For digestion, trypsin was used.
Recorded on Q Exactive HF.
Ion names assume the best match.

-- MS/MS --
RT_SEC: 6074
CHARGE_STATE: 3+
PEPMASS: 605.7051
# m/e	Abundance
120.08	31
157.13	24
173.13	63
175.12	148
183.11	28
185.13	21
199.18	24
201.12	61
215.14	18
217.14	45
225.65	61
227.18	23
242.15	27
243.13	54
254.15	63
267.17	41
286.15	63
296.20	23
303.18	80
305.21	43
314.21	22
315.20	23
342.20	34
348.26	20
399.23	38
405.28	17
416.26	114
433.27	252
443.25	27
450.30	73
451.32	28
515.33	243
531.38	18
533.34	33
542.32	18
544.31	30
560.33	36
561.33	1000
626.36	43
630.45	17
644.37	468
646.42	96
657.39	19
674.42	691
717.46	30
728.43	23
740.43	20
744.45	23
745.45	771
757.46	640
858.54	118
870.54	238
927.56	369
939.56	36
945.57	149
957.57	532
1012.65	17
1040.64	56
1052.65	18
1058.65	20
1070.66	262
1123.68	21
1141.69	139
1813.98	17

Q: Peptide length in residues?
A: 13 amino acid residues.

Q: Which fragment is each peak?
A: 175.12 (y1 +R); 303.18 (y2 +Q); 416.26 (y3 +L); 515.33 (y4 +V); 644.37 (y5 +E); 757.46 (y6 +L); 870.54 (y7 +L); 957.57 (y8 +S); 1070.66 (y9 +L); 1141.69 (y10 +A); 433.27 (b1 +(tmtpro)-Q); 561.33 (b2 +Q); 674.42 (b3 +L); 745.45 (b4 +A); 858.54 (b5 +L); 945.57 (b6 +S); 1058.65 (b7 +L); 286.15 (y2-NH3); 399.23 (y3-NH3); 626.36 (y5-H2O); 740.43 (y6-NH3); 939.56 (y8-H2O); 1052.65 (y9-H2O); 1123.68 (y10-H2O); 544.31 (b2-NH3); 657.39 (b3-NH3); 728.43 (b4-NH3); 927.56 (b6-H2O); 1040.64 (b7-H2O); 405.28 (a1); 533.34 (a2); 646.42 (a3); 717.46 (a4); 157.13 (internal LA-CO); 173.13 (internal LS-CO); 183.11 (internal LS-H2O); 185.13 (internal LA); 199.18 (internal LL-CO); 201.12 (internal LS); 215.14 (internal LE-CO); 227.18 (internal LL); 242.15 (internal QL); 243.13 (internal LE); 296.20 (internal LSL-H2O); 314.21 (internal LSL); 342.20 (internal LEV); 443.25 (internal SLLE); 305.21 (intact tag)

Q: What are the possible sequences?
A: (tmtpro)-QQLALSLLEVLQR
Match confidence: 99%

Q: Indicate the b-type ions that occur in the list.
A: b1, b2, b3, b4, b5, b6 and b7.

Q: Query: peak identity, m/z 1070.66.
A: What appears at m/z 1070.66 is y9, namely the last 9 residues (LSLLEVLQR), charge 1+.

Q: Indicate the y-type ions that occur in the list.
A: y1, y2, y3, y4, y5, y6, y7, y8, y9 and y10.